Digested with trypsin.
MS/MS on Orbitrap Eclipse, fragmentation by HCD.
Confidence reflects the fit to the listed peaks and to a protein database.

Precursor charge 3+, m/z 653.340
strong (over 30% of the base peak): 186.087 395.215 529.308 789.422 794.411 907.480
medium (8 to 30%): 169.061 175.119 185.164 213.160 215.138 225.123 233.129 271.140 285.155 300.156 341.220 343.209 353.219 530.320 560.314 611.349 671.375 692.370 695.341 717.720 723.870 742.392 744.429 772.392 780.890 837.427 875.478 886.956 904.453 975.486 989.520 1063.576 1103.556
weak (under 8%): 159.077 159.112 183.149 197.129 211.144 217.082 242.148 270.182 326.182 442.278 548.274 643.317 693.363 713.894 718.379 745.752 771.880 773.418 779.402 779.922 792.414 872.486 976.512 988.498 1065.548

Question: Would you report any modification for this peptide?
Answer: No.

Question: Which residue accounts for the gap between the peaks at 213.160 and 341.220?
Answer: The interval measures 128.060 and matches glutamine (Q), residue mass 128.059.

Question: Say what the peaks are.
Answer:
- 175.119: y1
- 343.209: y3
- 442.278: y4
- 529.308: y5
- 692.370: y6
- 789.422: y7
- 395.215: y7++
- 904.453: y8
- 975.486: y9
- 1103.556: y10
- 213.160: b2
- 341.220: b3
- 611.349: b6
- 742.392: b7
- 326.182: y3-NH3
- 772.392: y7-NH3
- 185.164: a2
- 271.140: internal QAA

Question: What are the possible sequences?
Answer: LVQAAQMLQADPYSVPAR - secure

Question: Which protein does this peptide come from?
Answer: Vinculin (I79_002180, G3GWQ1), residues 88 to 105 (other genes whose proteins hold it: 1).

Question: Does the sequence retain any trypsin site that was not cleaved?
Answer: It has none.

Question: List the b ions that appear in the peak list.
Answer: b2, b3, b6 and b7.